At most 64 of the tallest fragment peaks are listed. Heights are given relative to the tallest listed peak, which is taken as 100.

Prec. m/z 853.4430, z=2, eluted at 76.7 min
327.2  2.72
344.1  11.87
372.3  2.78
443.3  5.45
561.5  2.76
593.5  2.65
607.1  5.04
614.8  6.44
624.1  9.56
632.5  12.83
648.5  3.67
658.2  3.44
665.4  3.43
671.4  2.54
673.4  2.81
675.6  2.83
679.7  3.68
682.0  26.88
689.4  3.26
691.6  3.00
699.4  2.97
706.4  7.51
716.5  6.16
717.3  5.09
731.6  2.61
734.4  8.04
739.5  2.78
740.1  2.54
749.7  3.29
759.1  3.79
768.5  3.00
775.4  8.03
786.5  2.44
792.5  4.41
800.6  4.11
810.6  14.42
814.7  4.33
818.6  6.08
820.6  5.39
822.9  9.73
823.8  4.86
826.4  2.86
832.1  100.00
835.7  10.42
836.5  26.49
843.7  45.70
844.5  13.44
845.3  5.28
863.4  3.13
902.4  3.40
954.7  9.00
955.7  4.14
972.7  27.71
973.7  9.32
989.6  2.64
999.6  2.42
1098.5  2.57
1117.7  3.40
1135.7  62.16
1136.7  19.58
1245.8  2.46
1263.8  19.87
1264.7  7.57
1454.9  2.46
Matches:
1. (carb)-NADVKYEPANTLLSK - very likely, 85%
Modifications: carbamylation on the N-terminus
Calculated monoisotopic mass: 1704.8683 Da
Error: +1.9 ppm
Neutral mass: 1704.871 Da
Residues the ladder does not order: A2-D3, P8-A9, T11-K15
Labelled peaks: 327.2: b3-NH3, 344.1: b3, 443.3: b4, 561.5: y5, 632.5: y11^2+, 675.6: y6, 682.0: y12^2+, 706.4: a6, 716.5: b6-H2O, 734.4: b6, 775.4: y14^2+, 843.7: y8, 863.4: b7, 954.7: y9-H2O, 955.7: y9-H2O isotope, 972.7: y9, 973.7: y9 isotope, 1135.7: y10, 1136.7: y10 isotope, 1245.8: y11-H2O, 1263.8: y11, 1264.7: y11 isotope, 1454.9: b13-H2O

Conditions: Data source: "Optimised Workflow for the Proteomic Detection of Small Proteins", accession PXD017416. Biological source: Bacillus subtilis subsp. subtilis str. 168. Sample conditions: strain: 168 trp+; material: cells; extract: Lys-C digest; method: LTQ Orbitrap Elite, CID. The method of fragmentation was CID. MS2 resolution: low (0.5 m/z tolerance).